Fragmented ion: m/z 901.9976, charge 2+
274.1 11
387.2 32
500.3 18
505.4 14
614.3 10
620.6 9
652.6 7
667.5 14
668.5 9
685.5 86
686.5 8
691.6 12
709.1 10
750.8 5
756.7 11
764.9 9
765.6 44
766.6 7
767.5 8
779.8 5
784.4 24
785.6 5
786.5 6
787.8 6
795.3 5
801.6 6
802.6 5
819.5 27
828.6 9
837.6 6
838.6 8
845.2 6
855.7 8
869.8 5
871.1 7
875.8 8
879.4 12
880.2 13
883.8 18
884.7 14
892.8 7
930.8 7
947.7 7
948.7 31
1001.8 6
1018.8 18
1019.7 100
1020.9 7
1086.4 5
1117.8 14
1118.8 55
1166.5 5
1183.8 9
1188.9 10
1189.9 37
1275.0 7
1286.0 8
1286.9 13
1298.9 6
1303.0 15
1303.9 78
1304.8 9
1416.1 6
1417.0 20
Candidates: {"IEEEPSVLSR(+10)QAK(+8)YK(+8)": 0.40}
Neutral mass: 1801.981 Da
Peak identities: b6-H2O = 667.5; b6 = 685.5; b6 isotope = 686.5; b7-NH3 = 767.5; b7 = 784.4; y6-H2O = 801.6; y6 = 819.5; y8-H2O = 1001.8; y8 = 1019.7; y8 isotope = 1020.9; y9 = 1118.8; y10-NH3 = 1188.9; y11 = 1303.0

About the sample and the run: organism=Staphylococcus aureus subsp. aureus str. Newman. The digest was prepared with trypsin. Fragmentation method: CID. Fragment masses are of low resolution, good to about 0.5 m/z.